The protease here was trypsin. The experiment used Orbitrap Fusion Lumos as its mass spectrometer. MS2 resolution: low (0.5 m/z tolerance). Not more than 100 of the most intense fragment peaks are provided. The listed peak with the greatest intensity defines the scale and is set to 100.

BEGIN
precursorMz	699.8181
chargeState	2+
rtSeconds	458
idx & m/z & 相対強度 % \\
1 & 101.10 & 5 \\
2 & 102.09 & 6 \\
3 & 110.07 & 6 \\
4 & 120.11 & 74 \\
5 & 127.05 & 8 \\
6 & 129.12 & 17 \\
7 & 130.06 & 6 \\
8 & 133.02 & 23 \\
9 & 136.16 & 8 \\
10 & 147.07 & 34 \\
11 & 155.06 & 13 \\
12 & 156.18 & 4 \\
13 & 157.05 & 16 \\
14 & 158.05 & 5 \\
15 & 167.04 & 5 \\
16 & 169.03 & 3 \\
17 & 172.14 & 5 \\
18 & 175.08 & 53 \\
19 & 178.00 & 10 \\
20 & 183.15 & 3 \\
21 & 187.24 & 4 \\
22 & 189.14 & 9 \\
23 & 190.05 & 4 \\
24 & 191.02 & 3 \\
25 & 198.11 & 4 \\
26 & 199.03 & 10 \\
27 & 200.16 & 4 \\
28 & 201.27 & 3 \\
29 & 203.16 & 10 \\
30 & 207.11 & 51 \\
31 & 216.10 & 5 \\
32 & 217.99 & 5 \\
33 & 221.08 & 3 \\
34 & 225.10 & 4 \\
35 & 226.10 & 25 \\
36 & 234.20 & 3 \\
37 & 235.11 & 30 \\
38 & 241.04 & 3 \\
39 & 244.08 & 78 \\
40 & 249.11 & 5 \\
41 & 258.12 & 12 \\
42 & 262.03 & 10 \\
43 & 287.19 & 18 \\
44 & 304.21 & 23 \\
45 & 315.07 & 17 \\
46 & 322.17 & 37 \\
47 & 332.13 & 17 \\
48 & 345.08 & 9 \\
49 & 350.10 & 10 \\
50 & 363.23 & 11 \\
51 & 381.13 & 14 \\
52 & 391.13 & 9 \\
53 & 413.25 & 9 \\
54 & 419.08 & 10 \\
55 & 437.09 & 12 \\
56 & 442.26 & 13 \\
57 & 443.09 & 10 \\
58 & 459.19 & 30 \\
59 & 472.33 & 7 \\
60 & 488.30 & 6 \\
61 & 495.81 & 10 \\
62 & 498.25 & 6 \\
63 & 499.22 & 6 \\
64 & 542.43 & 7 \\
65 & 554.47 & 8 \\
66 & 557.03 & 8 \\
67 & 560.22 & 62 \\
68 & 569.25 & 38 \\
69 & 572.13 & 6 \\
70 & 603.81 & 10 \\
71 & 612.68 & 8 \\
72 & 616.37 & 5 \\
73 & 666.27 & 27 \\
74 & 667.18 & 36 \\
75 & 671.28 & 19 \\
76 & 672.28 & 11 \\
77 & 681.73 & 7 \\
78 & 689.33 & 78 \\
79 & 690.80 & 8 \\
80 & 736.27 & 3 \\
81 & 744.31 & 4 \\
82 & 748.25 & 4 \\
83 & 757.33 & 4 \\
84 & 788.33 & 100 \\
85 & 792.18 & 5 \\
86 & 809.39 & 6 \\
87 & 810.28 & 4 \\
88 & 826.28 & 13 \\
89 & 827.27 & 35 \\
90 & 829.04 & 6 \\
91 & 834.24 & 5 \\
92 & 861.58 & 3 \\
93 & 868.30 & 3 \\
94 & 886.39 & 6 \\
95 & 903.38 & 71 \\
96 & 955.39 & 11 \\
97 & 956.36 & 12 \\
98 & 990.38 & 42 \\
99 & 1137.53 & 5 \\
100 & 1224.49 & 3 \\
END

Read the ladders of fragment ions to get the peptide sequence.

The neutral mass of the precursor (m/z 699.8181, 2+) is 1397.622 Da.

y series from the C-terminal end, starting value H2O + H+ (19.018):
y1 175.08: +156.06 = R
y2 322.17: +147.09 = F
y3 459.19: +137.02 = H
y4 560.22: +101.03 = T
y5 689.33: +129.11 = E
y6 788.33: +99.00 = V
y7 903.38: +115.05 = D
y8 990.38: +87.00 = S
y9 1137.53: +147.15 = F
Subtract the last y ion from the whole peptide (MH+): 261.10 = possibly C(+57.02) + T, or F + N, or M(+15.99) + N

Putting the steps together: [gap 261.10]FSDVETHFR. This is not a full sequence.

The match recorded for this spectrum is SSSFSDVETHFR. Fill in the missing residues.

261.10 Da is SSS, whose residues add up to 261.096.
Whole peptide: calculated 1397.621 Da, measured 1397.622.

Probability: 0.99
Fragment ions: 110.07 [imm H]; 120.11 [imm F]; 147.07 [a2+]; 157.05 [b2-H2O+ or y1-H2O+]; 175.08 [y1+]; 234.20 [a3+]; 244.08 [b3-H2O+]; 262.03 [b3+]; 304.21 [y2-H2O+]; 322.17 [y2+]; 381.13 [a4+]; 391.13 [b4-H2O+]; 442.26 [y3-NH3+]; 459.19 [y3+]; 495.81 [y8++]; 560.22 [y4+]; 569.25 [y9++]; 603.81 [y10-H2O++ or b11-H2O++]; 671.28 [y5-H2O+]; 689.33 [y5+]; 690.80 [p-H2O++]; 788.33 [y6+]; 886.39 [y7-NH3+]; 903.38 [y7+]; 990.38 [y8+]; 1137.53 [y9+]